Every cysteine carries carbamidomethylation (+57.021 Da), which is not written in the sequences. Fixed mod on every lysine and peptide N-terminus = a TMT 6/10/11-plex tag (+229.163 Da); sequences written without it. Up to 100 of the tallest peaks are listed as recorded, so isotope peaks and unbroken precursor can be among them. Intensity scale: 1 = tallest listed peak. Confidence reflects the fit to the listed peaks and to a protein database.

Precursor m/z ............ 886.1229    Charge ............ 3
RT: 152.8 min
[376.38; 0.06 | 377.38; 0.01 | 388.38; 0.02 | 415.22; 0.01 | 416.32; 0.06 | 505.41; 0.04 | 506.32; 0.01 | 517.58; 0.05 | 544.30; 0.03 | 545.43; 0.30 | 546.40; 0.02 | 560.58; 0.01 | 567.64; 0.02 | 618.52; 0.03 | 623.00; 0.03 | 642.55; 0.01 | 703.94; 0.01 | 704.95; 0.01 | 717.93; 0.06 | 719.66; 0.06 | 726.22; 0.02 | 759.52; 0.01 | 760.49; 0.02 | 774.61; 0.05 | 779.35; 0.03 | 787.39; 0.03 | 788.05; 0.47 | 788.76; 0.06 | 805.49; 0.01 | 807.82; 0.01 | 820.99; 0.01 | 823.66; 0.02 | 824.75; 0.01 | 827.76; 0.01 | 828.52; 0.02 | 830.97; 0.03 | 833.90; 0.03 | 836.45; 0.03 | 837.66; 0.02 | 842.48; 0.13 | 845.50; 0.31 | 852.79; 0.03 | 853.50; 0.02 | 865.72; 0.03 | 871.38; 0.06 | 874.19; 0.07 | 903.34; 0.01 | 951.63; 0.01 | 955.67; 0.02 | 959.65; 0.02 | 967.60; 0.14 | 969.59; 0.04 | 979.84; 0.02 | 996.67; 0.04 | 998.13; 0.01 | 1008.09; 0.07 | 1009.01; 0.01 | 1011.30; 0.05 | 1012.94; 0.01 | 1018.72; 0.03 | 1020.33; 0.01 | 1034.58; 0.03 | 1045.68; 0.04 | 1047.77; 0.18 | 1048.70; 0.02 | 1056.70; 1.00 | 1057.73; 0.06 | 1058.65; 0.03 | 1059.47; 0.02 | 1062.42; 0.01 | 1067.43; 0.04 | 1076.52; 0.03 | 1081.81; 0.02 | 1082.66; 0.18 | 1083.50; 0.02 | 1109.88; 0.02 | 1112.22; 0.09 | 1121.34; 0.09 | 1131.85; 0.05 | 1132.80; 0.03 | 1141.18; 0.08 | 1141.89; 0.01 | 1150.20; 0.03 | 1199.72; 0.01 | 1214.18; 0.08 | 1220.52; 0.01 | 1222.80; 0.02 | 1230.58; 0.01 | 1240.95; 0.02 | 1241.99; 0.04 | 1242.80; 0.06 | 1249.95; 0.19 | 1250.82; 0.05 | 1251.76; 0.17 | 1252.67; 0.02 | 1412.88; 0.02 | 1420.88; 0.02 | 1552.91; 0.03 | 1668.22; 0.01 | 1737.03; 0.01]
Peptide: WEPPLDDGGSEIINYTLEK and a sodium ion in place of a proton (+21.982 Da), position not fixed by the fragments, probability 0.90
Protein's organism: Mus musculus
Peak identities: 1056.70 [y17++], 788.05 [y12++], 845.50 [y13++], 545.43 [b2+], 1082.66 [b7+], 1047.77 [y17-H2O++], 967.60 [b6+], 1121.34 [y18++], 1112.22 [y18-H2O++], 1141.18 [b18++], 1008.09 [y16++], 717.93 [b11++], 416.32 [b1+], 719.66 [y4+], 376.38 [y1+], 774.61 [b12++], 505.41 [y2+], 969.59 [b15++], 996.67 [y6+], 830.97 [b13++], 1076.52 [b17++], 618.52 [y3+], 546.40 [b2+ 13C], 1222.80 [y8+], 1083.50 [b7+ 13C], 506.32 [y2+ 13C], 377.38 [y1+ 13C]

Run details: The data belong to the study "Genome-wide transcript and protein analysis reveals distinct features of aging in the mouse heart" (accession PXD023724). The sample was obtained from Mus musculus. Sample details: strain: Diversity Outbred; material: heart; mixed in run: 10 mice of ages 6, 12 and 18 months, both sexes. Enzyme: trypsin. Acquisition details: instrument Orbitrap Fusion, fragmentation CID. Fragments were measured at unit resolution, so match them within 0.5 m/z.